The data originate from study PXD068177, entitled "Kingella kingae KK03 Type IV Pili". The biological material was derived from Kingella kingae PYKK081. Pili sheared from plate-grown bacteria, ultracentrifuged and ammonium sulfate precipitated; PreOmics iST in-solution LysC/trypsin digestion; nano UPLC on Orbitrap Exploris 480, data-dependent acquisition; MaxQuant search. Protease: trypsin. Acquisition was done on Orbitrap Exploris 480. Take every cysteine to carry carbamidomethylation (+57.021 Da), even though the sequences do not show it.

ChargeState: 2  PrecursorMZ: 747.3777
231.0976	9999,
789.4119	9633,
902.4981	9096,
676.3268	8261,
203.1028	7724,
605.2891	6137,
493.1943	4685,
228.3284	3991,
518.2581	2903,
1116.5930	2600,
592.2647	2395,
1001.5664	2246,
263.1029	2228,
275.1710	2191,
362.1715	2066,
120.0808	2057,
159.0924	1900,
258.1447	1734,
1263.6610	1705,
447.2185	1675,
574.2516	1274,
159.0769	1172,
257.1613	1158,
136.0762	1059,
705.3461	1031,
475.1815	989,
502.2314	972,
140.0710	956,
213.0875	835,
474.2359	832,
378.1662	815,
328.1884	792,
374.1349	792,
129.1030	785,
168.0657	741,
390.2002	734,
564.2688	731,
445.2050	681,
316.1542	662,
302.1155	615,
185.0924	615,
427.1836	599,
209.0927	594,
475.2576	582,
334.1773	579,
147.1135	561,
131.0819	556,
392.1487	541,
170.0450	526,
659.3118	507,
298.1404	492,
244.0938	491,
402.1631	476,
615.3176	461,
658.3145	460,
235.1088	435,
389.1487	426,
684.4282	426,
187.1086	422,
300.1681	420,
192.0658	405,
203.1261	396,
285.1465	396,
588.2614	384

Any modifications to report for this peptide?
No modifications to list.

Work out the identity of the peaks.
147.1135 (y1 +K), 275.1710 (y2 +Q), 390.2002 (y3 +D), 447.2185 (y4 +G), 518.2581 (y5 +A), 605.2891 (y6 +S), 676.3268 (y7 +A), 789.4119 (y8 +L), 902.4981 (y9 +I), 1001.5664 (y10 +V), 1116.5930 (y11 +D), 1263.6610 (y12 +F), 231.0976 (b2 +TE), 378.1662 (b3 +F), 493.1943 (b4 +D), 592.2647 (b5 +V), 705.3461 (b6 +I), 129.1030 (y1-H2O), 257.1613 (y2-H2O), 258.1447 (y2-NH3), 588.2614 (y6-NH3), 658.3145 (y7-H2O), 213.0875 (b2-H2O), 475.1815 (b4-H2O), 574.2516 (b5-H2O), 203.1028 (a2), 564.2688 (a5), 131.0819 (internal-AS-CO), 159.0769 (internal-AS), 235.1088 (internal-FD-CO), 244.0938 (internal-DQ), 263.1029 (internal-FD), 328.1884 (internal-DVI), 362.1715 (internal-FDV), 374.1349 (internal-EFD-H2O), 392.1487 (internal-EFD), 475.2576 (internal-FDVI), 120.0808 (imm(F))

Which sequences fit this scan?
TEFDVILASAGDQK
Certainty: almost certain, 99%
Other possibilities: -

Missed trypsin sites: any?
There are none.